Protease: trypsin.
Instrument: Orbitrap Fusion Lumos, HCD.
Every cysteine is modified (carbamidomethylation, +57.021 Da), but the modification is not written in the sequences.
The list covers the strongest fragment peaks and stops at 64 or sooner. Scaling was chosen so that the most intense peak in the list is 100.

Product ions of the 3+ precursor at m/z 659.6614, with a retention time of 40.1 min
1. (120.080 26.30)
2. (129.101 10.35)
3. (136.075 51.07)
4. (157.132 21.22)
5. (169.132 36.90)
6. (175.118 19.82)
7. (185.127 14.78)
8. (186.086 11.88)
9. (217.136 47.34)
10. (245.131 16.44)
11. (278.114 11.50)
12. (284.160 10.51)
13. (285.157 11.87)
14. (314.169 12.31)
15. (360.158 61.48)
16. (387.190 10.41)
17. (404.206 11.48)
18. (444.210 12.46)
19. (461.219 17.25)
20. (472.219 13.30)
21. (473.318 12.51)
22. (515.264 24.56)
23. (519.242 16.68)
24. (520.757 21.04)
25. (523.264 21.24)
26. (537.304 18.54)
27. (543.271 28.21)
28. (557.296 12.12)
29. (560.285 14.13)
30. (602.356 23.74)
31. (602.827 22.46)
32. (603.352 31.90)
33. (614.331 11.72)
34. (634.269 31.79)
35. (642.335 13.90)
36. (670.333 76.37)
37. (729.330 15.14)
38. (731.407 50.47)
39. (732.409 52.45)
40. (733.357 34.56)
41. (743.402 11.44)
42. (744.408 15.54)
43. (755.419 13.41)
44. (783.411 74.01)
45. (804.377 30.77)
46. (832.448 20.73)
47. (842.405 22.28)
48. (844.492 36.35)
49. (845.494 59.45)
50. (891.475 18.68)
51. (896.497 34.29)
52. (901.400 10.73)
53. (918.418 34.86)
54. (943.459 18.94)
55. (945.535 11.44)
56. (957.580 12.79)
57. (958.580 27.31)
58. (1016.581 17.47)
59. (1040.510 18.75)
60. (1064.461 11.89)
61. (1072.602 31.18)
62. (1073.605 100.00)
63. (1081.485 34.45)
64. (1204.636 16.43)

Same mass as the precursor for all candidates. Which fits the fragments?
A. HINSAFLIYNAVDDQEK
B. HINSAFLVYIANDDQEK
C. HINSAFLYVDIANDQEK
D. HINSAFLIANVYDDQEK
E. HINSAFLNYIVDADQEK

Choice A, HINSAFLIYNAVDDQEK. Totals of matched b and y ions: 9 for A, 5 for B, 4 for C, 7 for D and 5 for E.

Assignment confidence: 99%
What each peak is: 519.242 y4; 634.269 y5 +D; 804.377 y7 +AV; 918.418 y8 +N; 1081.485 y9 +Y; 523.264 b5; 670.333 b6 +F; 783.411 b7 +L; 896.497 b8 +I; 129.101 y1-H2O; 387.190 y3-NH3; 901.400 y8-NH3; 1064.461 y9-NH3; 842.405 b15-H2O++; 642.335 a6; 755.419 a7; 285.157 internal NAV; 120.080 imm(F); 136.075 imm(Y)